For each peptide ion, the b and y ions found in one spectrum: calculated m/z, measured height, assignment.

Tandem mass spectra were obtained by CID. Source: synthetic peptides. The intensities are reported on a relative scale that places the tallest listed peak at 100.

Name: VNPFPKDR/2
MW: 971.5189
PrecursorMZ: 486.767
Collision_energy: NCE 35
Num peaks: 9
175.119 3 y1
214.119 10 b2
380.211 100 y6^2+
437.233 13 y7^2+
458.240 4 b4
515.294 24 y4
662.362 3 y5
759.415 48 y6
798.414 4 b7

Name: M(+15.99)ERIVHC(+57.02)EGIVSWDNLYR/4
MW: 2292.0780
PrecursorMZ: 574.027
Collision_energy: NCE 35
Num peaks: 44
175.119 2 y1
217.097 1 b3^2+
261.471 2 b6^3+
283.158 3 y4^2+
323.173 2 b5^2+
338.182 23 y2
340.672 4 y5^2+
391.703 2 b6^2+
414.530 2 b10^3+
433.711 18 y6^2+
447.553 5 b11^3+
451.266 12 y3
471.718 2 b7^2+
476.564 14 b12^3+
477.227 24 y7^2+
526.762 4 y8^2+
536.239 6 b8^2+
538.590 23 b13^3+
546.270 7 b4
550.256 6 y13^3+
564.750 23 b9^2+
565.309 86 y4
583.304 5 y9^2+
611.814 4 y10^2+
614.947 11 b15^3+
620.974 2 y15^3+
621.292 50 b10^2+
645.339 3 b5
652.642 38 b16^3+
670.826 100 b11^2+
673.007 6 y16^3+
680.336 29 y5
706.996 9 b17^3+
714.342 70 b12^2+
716.021 9 y17^3+
756.351 1 y12^2+
782.398 2 b6
807.382 12 b13^2+
824.880 6 y13^2+
864.895 14 b14^2+
866.416 9 y6
921.917 10 b15^2+
953.448 5 y7
978.459 2 b16^2+

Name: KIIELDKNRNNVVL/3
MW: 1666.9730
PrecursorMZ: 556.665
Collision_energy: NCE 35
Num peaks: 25
231.170 9 y2
242.186 2 b2
299.202 1 b5^2+
355.270 6 b3
356.716 2 b6^2+
357.716 4 y6^2+
414.738 2 y7^2+
420.763 2 b7^2+
444.282 3 y4
477.785 14 b8^2+
478.785 12 y8^2+
484.313 4 b4
536.299 9 y9^2+
592.841 6 y10^2+
597.397 3 b5
612.857 2 b10^2+
657.362 9 y11^2+
669.878 6 b11^2+
712.424 18 b6
714.426 63 y6
719.412 100 b12^2+
768.946 59 b13^2+
770.446 89 y13^2+
828.469 3 y7
840.519 3 b7

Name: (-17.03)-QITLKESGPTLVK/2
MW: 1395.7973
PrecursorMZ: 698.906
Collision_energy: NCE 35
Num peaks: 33
225.123 5 b2
246.181 10 y2
326.171 39 b3
348.700 3 b6^2+
351.213 3 y7^2+
359.265 9 y3
392.216 3 b7^2+
415.735 10 y8^2+
420.727 14 b8^2+
439.255 12 b4
460.313 4 y4
469.253 11 b9^2+
479.782 31 y9^2+
519.777 9 b10^2+
536.324 21 y10^2+
557.366 27 y5
567.350 34 b5
576.319 17 b11^2+
586.848 94 y11^2+
614.387 44 y6
625.853 20 b12^2+
643.390 16 y12^2+
701.419 5 y7
783.425 11 b7
830.462 100 y8
840.446 32 b8
937.499 3 b9
958.557 48 y9
1038.547 8 b10
1071.641 5 y10
1151.631 10 b11
1172.688 4 y11
1250.699 15 b12

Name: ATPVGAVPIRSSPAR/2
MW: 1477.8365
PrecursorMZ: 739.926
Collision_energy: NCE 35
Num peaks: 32
270.145 2 b3
343.209 7 y3
369.213 2 b4
426.235 2 b5
430.241 6 y4
442.259 8 y8^2+
491.793 6 y9^2+
497.272 8 b6
517.273 15 y5
525.309 2 b11^2+
527.312 2 y10^2+
555.823 8 y11^2+
568.825 3 b12^2+
596.340 5 b7
605.357 2 y12^2+
617.351 2 b13^2+
652.870 2 b14^2+
653.883 100 y13^2+
673.374 5 y6
693.393 3 b8
704.407 13 y14^2+
806.477 2 b9
883.511 18 y8
962.578 7 b10
982.579 5 y9
1049.610 3 b11
1053.616 2 y10
1110.638 7 y11
1136.642 7 b12
1233.695 2 b13
1304.732 28 b14
1306.759 2 y13

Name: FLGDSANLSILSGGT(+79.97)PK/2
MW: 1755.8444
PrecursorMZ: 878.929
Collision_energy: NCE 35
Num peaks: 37
261.160 2 b2
425.180 9 y3
426.715 3 y8^2+
433.208 11 b4
470.231 6 y9^2+
482.201 5 y4
520.240 5 b5
526.773 3 y10^2+
539.223 19 y5
583.794 6 y11^2+
591.277 10 b6
619.313 18 y12^2+
626.255 46 y6
662.829 6 y13^2+
705.320 9 b7
720.343 15 y14^2+
739.339 65 y7
748.853 21 y15^2+
805.395 16 y16^2+
818.404 25 b8
852.423 53 y8
905.436 6 b9
939.455 100 y9
1018.520 10 b10
1052.539 29 y10
1131.604 10 b11
1166.582 35 y11
1218.636 5 b12
1237.619 18 y12
1275.658 3 b13
1324.651 16 y13
1332.679 3 b14
1439.678 5 y14
1496.699 17 y15
1513.693 6 b15
1609.783 2 y16
1610.746 3 b16

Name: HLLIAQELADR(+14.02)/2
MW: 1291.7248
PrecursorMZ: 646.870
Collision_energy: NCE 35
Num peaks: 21
189.135 3 y1
251.150 42 b2
304.162 4 y2
364.234 17 b3
375.199 6 y3
465.256 2 y8^2+
477.318 20 b4
488.283 8 y4
548.355 14 b5
578.340 2 y10^2+
617.325 11 y5
676.414 6 b6
745.384 19 y6
805.457 7 b7
816.421 58 y7
918.541 6 b8
929.505 58 y8
989.578 5 b9
1042.589 100 y9
1104.605 10 b10
1155.673 11 y10

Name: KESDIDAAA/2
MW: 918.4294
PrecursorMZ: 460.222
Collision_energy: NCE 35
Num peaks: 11
161.092 8 y2
258.145 3 b2
345.177 2 b3
347.156 7 y4
380.180 12 b7^2+
415.698 100 b8^2+
573.288 12 b5
662.299 1 y7
688.315 4 b6
759.352 27 b7
830.389 24 b8

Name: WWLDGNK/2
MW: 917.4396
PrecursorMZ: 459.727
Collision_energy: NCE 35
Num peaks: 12
147.113 1 y1
261.156 2 y2
318.177 11 y3
366.687 3 y6^2+
373.166 43 b2
433.204 18 y4
486.250 5 b3
546.288 100 y5
601.277 5 b4
658.298 2 b5
732.367 17 y6
772.341 31 b6

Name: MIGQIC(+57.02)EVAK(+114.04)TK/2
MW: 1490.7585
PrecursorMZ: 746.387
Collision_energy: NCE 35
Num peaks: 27
245.132 9 b2
248.160 9 y2
302.153 2 b3
395.227 4 y6^2+
430.212 13 b4
475.242 3 y7^2+
490.298 31 y3
531.784 18 y8^2+
543.296 29 b5
561.336 46 y4
595.814 6 y9^2+
622.810 3 b10^2+
624.324 61 y10^2+
660.404 26 y5
673.334 6 b11^2+
680.866 20 y11^2+
703.327 11 b6
789.446 20 y6
832.369 4 b7
931.438 20 b8
949.477 100 y7
1002.475 12 b9
1062.561 44 y8
1190.620 3 y9
1244.613 17 b10
1247.641 27 y10
1345.660 8 b11

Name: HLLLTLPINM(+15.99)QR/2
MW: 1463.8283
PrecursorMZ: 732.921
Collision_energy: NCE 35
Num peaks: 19
251.150 24 b2
346.229 20 b6^2+
364.234 11 b3
450.213 2 y3
477.318 21 b4
564.256 5 y4
578.366 16 b5
645.866 2 b11^2+
664.392 3 y11^2+
677.340 2 y5
691.450 56 b6
774.393 100 y6
887.477 28 y7
901.587 3 b8
988.524 48 y8
1101.609 34 y9
1214.693 53 y10
1290.724 2 b11
1327.777 3 y11

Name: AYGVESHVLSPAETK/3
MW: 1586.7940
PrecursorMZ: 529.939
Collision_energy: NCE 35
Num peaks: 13
235.108 6 b2
292.129 1 b3
391.198 2 b4
478.745 2 b9^2+
520.240 1 b5
522.261 1 b10^2+
545.293 2 y5
599.309 9 y11^2+
632.325 3 y6
648.843 4 y12^2+
677.354 100 y13^2+
745.409 2 y7
758.886 3 y14^2+

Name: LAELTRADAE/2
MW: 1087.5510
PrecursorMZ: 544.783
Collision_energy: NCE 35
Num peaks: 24
185.128 33 b2
219.098 26 y2
314.171 43 b3
331.659 3 y6^2+
334.124 8 y3
342.706 8 b6^2+
378.224 2 b7^2+
388.201 6 y7^2+
405.162 17 y4
427.255 36 b4
435.738 22 b8^2+
452.722 30 y8^2+
471.256 37 b9^2+
488.241 22 y9^2+
528.303 40 b5
561.263 49 y5
662.310 100 y6
684.404 32 b6
755.441 31 b7
775.394 75 y7
870.468 72 b8
904.437 98 y8
941.505 70 b9
975.474 13 y9

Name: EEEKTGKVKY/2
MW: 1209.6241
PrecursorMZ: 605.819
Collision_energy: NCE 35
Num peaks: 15
259.092 6 b2
310.176 15 y2
388.135 3 b3
401.701 6 b7^2+
412.255 9 y7^2+
451.235 3 b8^2+
476.777 21 y8^2+
515.282 100 b9^2+
537.340 6 y4
541.298 9 y9^2+
594.361 21 y5
695.409 36 y6
802.394 15 b7
823.504 6 y7
901.463 12 b8